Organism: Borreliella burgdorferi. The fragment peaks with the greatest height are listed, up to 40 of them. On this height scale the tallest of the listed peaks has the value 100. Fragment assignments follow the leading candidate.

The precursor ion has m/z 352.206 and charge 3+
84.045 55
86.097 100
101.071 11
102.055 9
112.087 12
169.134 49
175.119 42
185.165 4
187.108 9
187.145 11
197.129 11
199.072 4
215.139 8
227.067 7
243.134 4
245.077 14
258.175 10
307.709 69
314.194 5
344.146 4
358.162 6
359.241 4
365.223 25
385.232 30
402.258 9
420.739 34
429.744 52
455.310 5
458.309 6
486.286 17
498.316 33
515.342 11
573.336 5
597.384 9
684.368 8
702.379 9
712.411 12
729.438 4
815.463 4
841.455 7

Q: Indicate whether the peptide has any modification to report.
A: Yes, specifically acetylation on the N-terminus and cyclisation to pyroglutamate on E1.

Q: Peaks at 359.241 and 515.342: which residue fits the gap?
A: The gap equals 156.101 and corresponds to arginine (R), which has a residue mass of 156.101.

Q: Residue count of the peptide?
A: Its length is 9 residues.

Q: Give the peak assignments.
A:
| m/z | ion |
|---|---|
| 175.12 | y1 +R |
| 359.24 | y3 +LA |
| 515.34 | y4 +R |
| 258.18 | y4^2 |
| 307.71 | y5^2 +V |
| 498.32 | y4-NH3 |
| 597.38 | y5-NH3 |
| 86.10 | L/I immonium |
| 112.09 | R-NH3 immonium |

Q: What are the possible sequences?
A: (ac)-E(pyro)SSLVRLAR
Probability: 0.99
Runners-up: none found

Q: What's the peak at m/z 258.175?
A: The signal at m/z 258.175 is annotated y4^2: the last 4 residues (RLAR), charge 2+.